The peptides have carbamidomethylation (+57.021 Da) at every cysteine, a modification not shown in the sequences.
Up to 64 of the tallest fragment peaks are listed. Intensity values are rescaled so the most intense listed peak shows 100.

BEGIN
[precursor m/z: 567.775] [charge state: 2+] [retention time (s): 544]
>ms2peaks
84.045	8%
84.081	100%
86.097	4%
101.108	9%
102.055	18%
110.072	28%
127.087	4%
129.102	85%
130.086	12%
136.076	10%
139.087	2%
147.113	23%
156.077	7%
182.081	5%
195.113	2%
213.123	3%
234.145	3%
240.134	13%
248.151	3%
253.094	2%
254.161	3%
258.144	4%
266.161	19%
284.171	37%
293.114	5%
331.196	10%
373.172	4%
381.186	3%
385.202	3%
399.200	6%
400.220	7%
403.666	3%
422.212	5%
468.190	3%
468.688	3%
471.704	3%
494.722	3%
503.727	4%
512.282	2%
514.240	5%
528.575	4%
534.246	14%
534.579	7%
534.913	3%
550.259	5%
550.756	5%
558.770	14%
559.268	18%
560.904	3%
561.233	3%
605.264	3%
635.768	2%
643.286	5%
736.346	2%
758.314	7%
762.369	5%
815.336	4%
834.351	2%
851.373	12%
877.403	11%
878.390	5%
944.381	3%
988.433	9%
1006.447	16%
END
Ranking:
1. KEDSYIDHK | confident, 99%
Modifications: none | Bonds covered: 7 of 8 | Measured neutral mass: 1133.535 Da | Residues whose order the peaks leave open: S4-Y5
Annotated peaks:
ion	m/z
K-NH3 immonium	84.081
y1-H2O	129.102
y2	284.171
H immonium	110.072
y1	147.113
y2-H2O	266.161
E immonium	102.055
precursor-H2O^2 M+1	559.268
y8	1006.447
precursor-H2O^2	558.770
b2-H2O	240.134
y1-NH3	130.086
b7	851.373
y7	877.403
Y immonium	136.076
a1	101.108
b8	988.433
E-H2O immonium	84.045
y3	399.200
L/I immonium	86.097
b3	373.172
b2	258.144
y8^2	503.727
y3-H2O	381.186
b8^2	494.722
y4	512.282
b7-NH3	834.351
b6	736.346

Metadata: Sample source (organism): Homo sapiens. The sample: strain: LoVo. Proteins were digested with trypsin. Fragmentation was carried out by HCD.